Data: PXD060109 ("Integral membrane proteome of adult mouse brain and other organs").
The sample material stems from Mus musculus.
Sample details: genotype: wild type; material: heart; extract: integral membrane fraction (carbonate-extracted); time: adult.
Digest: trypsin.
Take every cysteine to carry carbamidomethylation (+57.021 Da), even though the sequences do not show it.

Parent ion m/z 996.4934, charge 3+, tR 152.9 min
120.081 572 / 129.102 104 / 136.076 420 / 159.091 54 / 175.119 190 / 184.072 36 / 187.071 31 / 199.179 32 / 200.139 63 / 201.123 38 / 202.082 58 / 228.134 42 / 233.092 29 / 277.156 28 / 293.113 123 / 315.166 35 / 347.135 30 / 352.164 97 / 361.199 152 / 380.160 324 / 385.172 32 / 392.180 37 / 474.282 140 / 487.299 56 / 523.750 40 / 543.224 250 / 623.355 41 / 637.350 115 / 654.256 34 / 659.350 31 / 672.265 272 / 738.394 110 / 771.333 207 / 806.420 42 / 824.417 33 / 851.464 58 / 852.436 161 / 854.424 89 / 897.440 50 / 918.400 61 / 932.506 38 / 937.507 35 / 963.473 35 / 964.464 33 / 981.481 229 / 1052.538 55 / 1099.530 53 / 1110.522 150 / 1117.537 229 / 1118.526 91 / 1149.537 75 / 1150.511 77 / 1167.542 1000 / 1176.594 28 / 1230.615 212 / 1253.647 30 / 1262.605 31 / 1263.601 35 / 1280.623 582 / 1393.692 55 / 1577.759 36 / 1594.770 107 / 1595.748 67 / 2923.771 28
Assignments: y1 +R at 175.119; y2 +W at 361.199; y3 +L at 474.282; y4 +Y at 637.350; y5 +T at 738.394; y6 +N at 852.436; y7 +E at 981.481; y8 +E at 1110.522; y9 +G at 1167.542; y10 +L at 1280.623; b2 +[+27.9949]-FG at 233.092; b3 +F at 380.160; b4 +Y at 543.224; b5 +E at 672.265; b6 +V at 771.333; b7 +F at 918.400; b8^2+ +K at 523.750; b9 +A at 1117.537; b10 +L at 1230.615; b11 +Y at 1393.692; b13 +SN at 1594.770; b14^2+ +I at 854.424; y7-H2O at 963.473; y9-H2O at 1149.537; y9-NH3 at 1150.511; y10-H2O at 1262.605; y10-NH3 at 1263.601; b5-H2O at 654.256; b9-H2O at 1099.530; a3 at 352.164; int SN-H2O at 184.072; int GE at 187.071; int KA at 200.139; int SN at 202.082; int NI at 228.134; int LY at 277.156; int YE at 293.113; int SNI at 315.166; int YEV at 392.180; F immonium at 120.081; Y immonium at 136.076; W immonium at 159.091
ID: [+27.9949]-FGFYEVFKALYSNILGEENTYLWR
Assignment confidence: fairly confident, 90%
Close rivals: nothing close
Modifications: formylation on the N-terminus
Precursor error: +1.4 ppm
Intensity explained: 87%
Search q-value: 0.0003
From protein: Solute carrier family 25 member 3 (Slc25a3, Q8VEM8)
Protein positions: 133-156
Protein's organism: Mus musculus
Observed mass: 2986.458 Da
Order not shown by the fragments: F1-G2, S12-N13